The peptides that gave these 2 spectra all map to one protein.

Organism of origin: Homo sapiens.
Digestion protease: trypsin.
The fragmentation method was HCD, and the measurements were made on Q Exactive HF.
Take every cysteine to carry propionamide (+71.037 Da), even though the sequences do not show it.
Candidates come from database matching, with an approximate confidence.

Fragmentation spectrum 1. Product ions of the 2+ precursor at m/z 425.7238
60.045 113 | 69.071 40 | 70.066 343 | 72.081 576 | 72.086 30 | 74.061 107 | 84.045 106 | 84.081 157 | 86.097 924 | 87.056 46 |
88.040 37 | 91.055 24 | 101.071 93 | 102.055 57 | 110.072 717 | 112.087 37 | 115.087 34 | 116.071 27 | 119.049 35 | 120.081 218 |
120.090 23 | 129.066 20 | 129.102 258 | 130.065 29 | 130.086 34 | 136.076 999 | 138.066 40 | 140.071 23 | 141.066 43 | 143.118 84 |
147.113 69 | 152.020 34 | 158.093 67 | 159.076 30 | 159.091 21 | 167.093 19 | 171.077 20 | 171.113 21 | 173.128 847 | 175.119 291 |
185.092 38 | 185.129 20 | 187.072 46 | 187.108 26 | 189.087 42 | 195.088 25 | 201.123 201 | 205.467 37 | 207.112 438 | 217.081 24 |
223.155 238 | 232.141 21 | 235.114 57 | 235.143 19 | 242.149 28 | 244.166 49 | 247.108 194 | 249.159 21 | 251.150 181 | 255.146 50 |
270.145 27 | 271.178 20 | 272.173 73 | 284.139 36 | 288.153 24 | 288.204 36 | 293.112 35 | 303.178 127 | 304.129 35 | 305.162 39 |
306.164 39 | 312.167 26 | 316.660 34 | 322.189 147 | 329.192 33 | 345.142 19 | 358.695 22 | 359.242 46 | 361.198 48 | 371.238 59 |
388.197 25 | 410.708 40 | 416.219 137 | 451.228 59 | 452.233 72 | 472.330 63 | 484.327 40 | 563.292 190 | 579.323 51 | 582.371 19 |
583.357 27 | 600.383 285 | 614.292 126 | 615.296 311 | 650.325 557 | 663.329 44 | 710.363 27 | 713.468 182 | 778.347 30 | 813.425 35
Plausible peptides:
#1 SLSFSGPR | 99%
Ions assigned: 60.045: a1; 70.066: immonium P; 86.097: immonium L/I; 112.087: immonium R-NH3; 120.081: immonium F; 158.093: y1-NH3; 173.128: a2; 175.119: y1; 201.123: b2; 255.146: y2-NH3; 270.145: b3-H2O; 272.173: y2; 288.153: b3; 312.167: y3-NH3; 316.660: y6-H2O^2; 329.192: y3; 416.219: y4; 563.292: y5; 650.325: y6

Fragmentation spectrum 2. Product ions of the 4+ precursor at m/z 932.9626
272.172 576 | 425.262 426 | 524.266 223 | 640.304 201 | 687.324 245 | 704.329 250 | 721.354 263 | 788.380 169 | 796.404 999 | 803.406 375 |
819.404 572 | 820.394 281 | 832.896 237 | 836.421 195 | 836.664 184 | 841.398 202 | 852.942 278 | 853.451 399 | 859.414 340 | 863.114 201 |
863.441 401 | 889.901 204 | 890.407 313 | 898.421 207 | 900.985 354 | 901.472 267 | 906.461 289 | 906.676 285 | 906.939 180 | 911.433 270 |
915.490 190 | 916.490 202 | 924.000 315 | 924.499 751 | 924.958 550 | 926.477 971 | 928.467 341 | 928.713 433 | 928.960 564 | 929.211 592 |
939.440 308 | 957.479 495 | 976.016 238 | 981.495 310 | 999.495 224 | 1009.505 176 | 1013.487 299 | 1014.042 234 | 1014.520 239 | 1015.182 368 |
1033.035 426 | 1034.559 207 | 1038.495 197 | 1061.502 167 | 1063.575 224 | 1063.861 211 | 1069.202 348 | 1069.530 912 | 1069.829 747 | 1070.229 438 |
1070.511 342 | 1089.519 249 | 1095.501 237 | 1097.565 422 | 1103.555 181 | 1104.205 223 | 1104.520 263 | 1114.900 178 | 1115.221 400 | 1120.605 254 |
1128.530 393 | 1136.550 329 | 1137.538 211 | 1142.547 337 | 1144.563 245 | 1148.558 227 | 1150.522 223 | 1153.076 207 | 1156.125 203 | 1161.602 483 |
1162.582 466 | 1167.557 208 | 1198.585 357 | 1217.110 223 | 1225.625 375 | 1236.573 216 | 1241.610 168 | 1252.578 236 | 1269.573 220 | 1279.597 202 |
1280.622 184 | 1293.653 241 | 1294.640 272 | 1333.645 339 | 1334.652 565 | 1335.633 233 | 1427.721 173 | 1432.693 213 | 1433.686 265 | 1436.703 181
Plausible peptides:
#1 WTVHYTAPWHQQENVFLPTTRPPCVEDLHR | 99%
Ions assigned: 425.262: y3; 524.266: b4; 640.304: b10^2; 687.324: b5; 704.329: b11^2; 788.380: b6; 796.404: y13^2; 832.896: b13^2; 841.398: b7-H2O; 852.942: y14^2; 853.451: y14^2 13C; 859.414: b7; 863.114: y21^3; 863.441: y21^3 13C; 889.901: b14^2; 890.407: b14^2 13C; 926.477: y15^2; 928.467: p-H2O^4; 928.713: p-NH3^4; 928.960: p-NH3^4 13C; 929.211: p-NH3^4 13C2; 939.440: b15^2; 957.479: y23^3; 976.016: y16^2; 1033.035: y17^2; 1063.861: b26^3; 1069.202: y26^3; 1069.530: b17^2; 1097.565: y18^2; 1114.900: y27^3; 1136.550: y9; 1142.547: b9; 1153.076: y19-NH3^2; 1161.602: y19^2; 1217.110: y20-NH3^2; 1225.625: y20^2; 1279.597: b10

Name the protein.
NHS-like protein 1 (NHSL1, Q5SYE7).